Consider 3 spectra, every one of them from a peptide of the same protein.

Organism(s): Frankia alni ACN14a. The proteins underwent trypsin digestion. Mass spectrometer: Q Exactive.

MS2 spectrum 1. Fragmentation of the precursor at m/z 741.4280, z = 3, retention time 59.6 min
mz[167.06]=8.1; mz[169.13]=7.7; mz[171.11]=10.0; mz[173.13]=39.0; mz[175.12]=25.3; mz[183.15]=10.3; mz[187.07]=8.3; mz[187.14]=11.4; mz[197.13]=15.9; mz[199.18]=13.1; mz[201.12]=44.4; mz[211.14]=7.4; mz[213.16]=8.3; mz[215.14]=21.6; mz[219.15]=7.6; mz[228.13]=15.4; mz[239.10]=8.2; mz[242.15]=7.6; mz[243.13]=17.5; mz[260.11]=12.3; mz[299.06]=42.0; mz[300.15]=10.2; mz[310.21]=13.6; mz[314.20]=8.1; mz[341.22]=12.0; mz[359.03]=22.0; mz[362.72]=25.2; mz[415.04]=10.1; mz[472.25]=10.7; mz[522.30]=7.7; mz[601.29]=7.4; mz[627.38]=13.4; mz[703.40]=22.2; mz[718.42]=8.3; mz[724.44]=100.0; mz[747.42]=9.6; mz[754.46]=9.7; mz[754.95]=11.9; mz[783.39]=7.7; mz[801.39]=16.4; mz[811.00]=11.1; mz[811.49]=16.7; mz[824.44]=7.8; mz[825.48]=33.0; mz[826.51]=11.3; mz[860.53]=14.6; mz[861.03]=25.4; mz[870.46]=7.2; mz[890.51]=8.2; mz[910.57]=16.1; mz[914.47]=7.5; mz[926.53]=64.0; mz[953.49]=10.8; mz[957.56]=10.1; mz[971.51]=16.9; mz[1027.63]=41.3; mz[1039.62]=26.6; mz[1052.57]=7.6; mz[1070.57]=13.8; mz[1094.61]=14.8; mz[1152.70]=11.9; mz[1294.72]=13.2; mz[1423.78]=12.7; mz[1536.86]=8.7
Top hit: TVLETQEIGVLITTPPLLER, probability 0.99
Assignments: 171.11 int. IG, 173.13 a2, 175.12 y1, 183.15 int. PL-CO, 187.14 int. IT-CO, 197.13 int. IT-H2O, 201.12 b2, 211.14 int. PL, 213.16 int. VL, 215.14 int. IT, 243.13 int. LE, 314.20 b3, 362.72 y6 2+, 627.38 y5, 724.44 y6, 783.39 b7-H2O, 801.39 b7, 825.48 y7, 890.51 y16 2+, 926.53 y8, 953.49 b9-H2O, 971.51 b9, 1039.62 y9, 1052.57 b10-H2O, 1070.57 b10, 1152.70 y10
Probably mixed in: ADLEMQIESLTEELAYLKK, 3+, precursor 742.05. Ions: 187.07 b2, 300.15 b3, 1094.61 y9, 1294.72 y11, 1536.86 y13

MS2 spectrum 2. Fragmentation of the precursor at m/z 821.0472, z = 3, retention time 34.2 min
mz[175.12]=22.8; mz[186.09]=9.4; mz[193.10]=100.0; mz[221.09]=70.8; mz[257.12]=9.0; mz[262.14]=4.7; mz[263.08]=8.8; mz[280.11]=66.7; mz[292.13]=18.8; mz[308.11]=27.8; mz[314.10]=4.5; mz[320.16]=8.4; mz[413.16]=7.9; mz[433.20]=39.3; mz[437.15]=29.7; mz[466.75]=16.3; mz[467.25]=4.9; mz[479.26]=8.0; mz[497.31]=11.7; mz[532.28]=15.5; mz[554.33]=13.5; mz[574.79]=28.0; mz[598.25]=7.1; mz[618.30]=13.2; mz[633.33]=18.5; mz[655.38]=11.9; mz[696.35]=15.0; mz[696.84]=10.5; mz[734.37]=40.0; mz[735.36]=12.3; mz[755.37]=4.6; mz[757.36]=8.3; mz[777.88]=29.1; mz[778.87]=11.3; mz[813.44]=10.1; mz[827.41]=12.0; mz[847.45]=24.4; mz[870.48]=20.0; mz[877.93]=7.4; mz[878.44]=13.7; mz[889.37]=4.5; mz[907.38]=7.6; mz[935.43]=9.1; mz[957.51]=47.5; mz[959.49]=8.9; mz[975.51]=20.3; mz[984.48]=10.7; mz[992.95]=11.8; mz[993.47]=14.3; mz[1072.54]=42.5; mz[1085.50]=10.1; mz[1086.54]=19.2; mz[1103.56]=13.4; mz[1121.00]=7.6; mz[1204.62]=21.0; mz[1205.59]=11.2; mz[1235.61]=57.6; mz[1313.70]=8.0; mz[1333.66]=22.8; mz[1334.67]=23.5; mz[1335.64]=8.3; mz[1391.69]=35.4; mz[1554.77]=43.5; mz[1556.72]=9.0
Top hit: GYAGQDDTVYGVYDSGGTTGPPKR, probability 0.99
Assignments: 175.12 y1, 186.09 int. GQ, 193.10 a2, 221.09 b2, 257.12 int. AGQ, 292.13 b3, 479.26 y10 2+, 497.31 y4, 554.33 y5, 618.30 y12 2+, 655.38 y6, 696.35 y14 2+, 777.88 y15 2+, 827.41 y16 2+, 870.48 y9, 877.93 y17 2+, 878.44 y17 2+ isotope, 889.37 b9-H2O, 907.38 b9, 957.51 y10, 992.95 y19 2+, 1072.54 y11, 1085.50 y21 2+, 1235.61 y12, 1334.67 y13, 1391.69 y14, 1554.77 y15

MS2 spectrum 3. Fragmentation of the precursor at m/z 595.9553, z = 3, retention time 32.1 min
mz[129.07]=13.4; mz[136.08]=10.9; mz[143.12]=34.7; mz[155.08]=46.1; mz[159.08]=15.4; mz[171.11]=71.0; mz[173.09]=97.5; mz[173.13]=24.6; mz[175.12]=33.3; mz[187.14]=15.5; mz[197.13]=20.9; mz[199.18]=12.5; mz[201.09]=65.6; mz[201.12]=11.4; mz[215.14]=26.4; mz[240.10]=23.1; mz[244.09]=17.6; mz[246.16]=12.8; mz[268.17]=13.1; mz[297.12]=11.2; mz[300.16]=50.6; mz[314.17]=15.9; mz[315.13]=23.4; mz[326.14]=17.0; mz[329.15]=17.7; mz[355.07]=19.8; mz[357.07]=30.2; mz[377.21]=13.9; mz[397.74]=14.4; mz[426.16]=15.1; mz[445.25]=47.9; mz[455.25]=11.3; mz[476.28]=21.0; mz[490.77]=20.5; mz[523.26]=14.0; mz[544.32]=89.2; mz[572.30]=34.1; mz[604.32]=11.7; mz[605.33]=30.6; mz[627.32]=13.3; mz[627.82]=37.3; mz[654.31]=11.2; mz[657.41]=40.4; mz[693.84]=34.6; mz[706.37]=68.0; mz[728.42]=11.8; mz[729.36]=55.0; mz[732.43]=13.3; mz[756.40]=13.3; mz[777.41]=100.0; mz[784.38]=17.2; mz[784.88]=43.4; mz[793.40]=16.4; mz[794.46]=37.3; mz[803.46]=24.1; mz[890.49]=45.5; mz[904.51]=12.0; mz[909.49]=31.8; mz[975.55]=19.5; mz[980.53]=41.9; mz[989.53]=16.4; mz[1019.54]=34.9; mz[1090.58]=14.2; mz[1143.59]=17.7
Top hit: AEQADQYADHIVAQAR, probability 0.99
Assignments: 136.08 Imm-Y, 143.12 int. VA-CO, 171.11 int. VA, 173.09 a2, 175.12 y1, 201.09 b2, 244.09 int. DQ, 246.16 y2, 315.13 int. QAD, 329.15 b3, 397.74 y7 2+, 445.25 y4, 455.25 y8 2+, 490.77 y9 2+, 544.32 y5, 572.30 y10 2+, 627.32 y11-H2O 2+, 627.82 y11-NH3 2+, 657.41 y6, 693.84 y12 2+, 729.36 y13 2+, 784.38 y14-H2O 2+, 784.88 y14-NH3 2+, 793.40 y14 2+, 794.46 y7, 909.49 y8, 980.53 y9, 1143.59 y10
Probably mixed in: LTATALQTVGSK, 2+, precursor 595.34. Ions: 215.14 b2, 732.43 y7, 803.46 y8, 904.51 y9, 975.55 y10

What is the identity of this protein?
AMP-dependent synthetase/ligase domain-containing protein (FRAAL2358, Q0RN82).

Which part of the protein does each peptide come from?
GYAGQDDTVYGVYDSGGTTGPPKR (101-124), AEQADQYADHIVAQAR (199-214), TVLETQEIGVLITTPPLLER (215-234).

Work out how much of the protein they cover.
16% of the protein: 60 of 385 residues.